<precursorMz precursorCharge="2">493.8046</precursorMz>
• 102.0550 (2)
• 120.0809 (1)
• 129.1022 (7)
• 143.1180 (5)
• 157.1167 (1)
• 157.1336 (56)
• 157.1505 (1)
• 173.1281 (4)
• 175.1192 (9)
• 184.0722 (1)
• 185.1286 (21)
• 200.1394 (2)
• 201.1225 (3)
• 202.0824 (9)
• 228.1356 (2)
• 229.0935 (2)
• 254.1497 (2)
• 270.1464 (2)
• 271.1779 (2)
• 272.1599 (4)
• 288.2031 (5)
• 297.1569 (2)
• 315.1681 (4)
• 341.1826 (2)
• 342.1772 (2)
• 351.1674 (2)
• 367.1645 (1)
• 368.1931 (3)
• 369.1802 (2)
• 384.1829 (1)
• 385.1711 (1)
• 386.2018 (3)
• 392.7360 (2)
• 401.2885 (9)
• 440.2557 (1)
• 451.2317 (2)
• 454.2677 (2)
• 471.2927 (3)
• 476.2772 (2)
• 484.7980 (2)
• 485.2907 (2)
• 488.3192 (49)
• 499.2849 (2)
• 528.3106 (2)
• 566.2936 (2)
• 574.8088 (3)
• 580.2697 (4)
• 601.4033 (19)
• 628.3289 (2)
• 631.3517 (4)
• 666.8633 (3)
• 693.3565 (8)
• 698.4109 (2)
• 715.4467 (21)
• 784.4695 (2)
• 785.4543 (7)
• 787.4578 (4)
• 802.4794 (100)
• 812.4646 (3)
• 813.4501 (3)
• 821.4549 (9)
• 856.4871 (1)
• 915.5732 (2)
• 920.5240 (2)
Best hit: ALSNISILR, probability 99%
Modifications: none | Molecular formula: C43H79N13O13 | Precursor mass error: +2.7 ppm | Intensity explained: 79% | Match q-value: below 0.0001 | Order taken from the database: A1-L2
Assignments: 175.1192: y1, 288.2031: y2, 401.2885: y3, 488.3192: y4, 601.4033: y5, 715.4467: y6, 802.4794: y7, 185.1286: b2, 272.1599: b3, 386.2018: b4, 499.2849: b5, 271.1779: y2-NH3, 471.2927: y4-NH3, 784.4695: y7-H2O, 785.4543: y7-NH3, 392.7360: y7-H2O(2+), 254.1497: b3-H2O, 368.1931: b4-H2O, 369.1802: b4-NH3, 157.1336: a2, 484.7980: parent-H2O(2+), 485.2907: parent-NH3(2+), 173.1281: int LS-CO, 184.0722: int SN-H2O, 200.1394: int NI-CO, 201.1225: int LS, 202.0824: int SN, 228.1356: int NI, 297.1569: int LSN-H2O, 315.1681: int LSN
Likely also present: VKTAQLALNNVKLEFER (4+), giving 451.2317: y3, 528.3106: b5, 580.2697: y4, 693.3565: y5, 821.4549: y6, 920.5240: y7

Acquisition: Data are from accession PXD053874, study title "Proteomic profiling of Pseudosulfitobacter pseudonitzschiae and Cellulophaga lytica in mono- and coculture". Species listed for the study: Cellulophaga lytica and Pseudosulfitobacter pseudonitzschiae. The digest was prepared with trypsin. These are HCD spectra acquired on Orbitrap Exploris 480.